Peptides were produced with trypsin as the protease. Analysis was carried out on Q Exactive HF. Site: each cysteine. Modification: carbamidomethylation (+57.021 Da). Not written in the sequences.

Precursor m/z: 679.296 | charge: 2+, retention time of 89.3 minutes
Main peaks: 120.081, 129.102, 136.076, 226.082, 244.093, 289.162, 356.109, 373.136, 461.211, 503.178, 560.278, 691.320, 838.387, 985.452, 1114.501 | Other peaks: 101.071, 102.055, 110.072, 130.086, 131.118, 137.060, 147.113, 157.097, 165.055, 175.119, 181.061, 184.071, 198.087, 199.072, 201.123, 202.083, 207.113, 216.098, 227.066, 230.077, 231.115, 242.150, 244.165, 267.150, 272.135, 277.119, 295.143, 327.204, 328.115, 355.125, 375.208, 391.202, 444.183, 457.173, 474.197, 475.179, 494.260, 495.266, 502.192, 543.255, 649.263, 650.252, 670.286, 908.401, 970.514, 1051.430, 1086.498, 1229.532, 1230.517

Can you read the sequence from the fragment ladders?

The 2+ precursor ion, m/z 679.296, has neutral mass 1356.577 Da.

With water plus a proton (19.018) as the starting point, the y ladder from the C-terminus reads:
y1 175.119: +156.101 = R
y2 289.162: +114.043 = N
y4 461.211: +172.049 = possibly D + G
y5 560.278: +99.067 = V
y6 691.320: +131.042 = M
y7 838.387: +147.067 = F
y8 985.452: +147.065 = F
y9 1114.501: +129.049 = E
y10 1229.532: +115.031 = D
Step from the last y ion to MH+: 128.05 = Q

b series from the N-terminal end, starting value H+ (1.007):
b2 244.093: +243.086 = possibly D + Q, or E + N, or G + W
b3 373.136: +129.043 = E

Together the steps give QDEFFMV<gap 172.049>NR, with each open stretch written as its mass.

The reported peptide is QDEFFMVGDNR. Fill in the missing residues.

The gap of 172.049 is GD, calculated 172.048.
Whole peptide: calculated 1356.577 Da, measured 1356.577.

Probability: 0.99
Labelled peaks:
y1 175.12
y2 289.16
y4 461.21
y5 560.28
y6 691.32
y7 838.39
y8 985.45
y9 1114.50
y10 1229.53
b2 244.09
b3 373.14
y2-NH3 272.14
y4-NH3 444.18
y5-NH3 543.26
b2-H2O 226.08
b2-NH3 227.07
b3-H2O 355.13
b3-NH3 356.11
b4-H2O 502.19
b4-NH3 503.18
b5-H2O 649.26
b5-NH3 650.25
a1 101.07
a2 216.10
prec-H2O++ 670.29
internal VG-CO 129.10
internal VG 157.10
internal DN-CO 202.08
internal DN 230.08
internal MV 231.12
internal FF-CO 267.15
internal EF 277.12
internal FF 295.14
immonium E 102.06
immonium F 120.08